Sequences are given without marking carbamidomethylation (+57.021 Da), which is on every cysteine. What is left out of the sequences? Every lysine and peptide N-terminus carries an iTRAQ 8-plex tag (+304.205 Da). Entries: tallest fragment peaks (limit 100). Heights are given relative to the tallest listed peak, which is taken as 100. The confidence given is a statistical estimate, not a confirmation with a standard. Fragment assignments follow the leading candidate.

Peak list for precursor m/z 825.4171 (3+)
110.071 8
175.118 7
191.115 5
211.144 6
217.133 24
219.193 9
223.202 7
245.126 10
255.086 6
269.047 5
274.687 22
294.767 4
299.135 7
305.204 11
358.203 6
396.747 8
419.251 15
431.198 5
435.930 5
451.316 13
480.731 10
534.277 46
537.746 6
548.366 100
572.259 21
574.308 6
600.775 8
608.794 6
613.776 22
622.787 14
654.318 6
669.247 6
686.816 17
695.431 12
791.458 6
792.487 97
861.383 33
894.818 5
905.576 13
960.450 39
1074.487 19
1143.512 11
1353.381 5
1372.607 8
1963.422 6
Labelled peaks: LP internal (211.144); PF-CO internal (217.133); PF internal (245.126); S(+79.97)T internal (269.047); y2(2+) (274.687); y4(2+) (396.747); b1 (419.251); y1 (451.316); b2 (534.277); y2 (548.366); y3 (695.431); y4 (792.487); b5 (861.383); y5 (905.576); b6 (960.450); b7 (1074.487); b8-H3PO4 (1143.512); b11-H3PO4 (1372.607)
Candidates:
* NDPDDVNS(+79.97)TAGVLPFPK, probability 90%
* NDPDDVNST(+79.97)AGVLPFPK, probability 10%
Monoisotopic mass: 2473.2351 Da
Mass error: -2.3 ppm
Intensity explained: 68%
Bond coverage: 10 of 16
Observed mass: 2473.229 Da
Order taken from the database: P3-D5, S8-V12

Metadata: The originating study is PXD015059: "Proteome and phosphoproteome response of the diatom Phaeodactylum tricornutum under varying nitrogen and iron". The sample is from Phaeodactylum tricornutum. Sample details: material: cells; fraction: fraction 2. Acquired on LTQ Orbitrap Velos.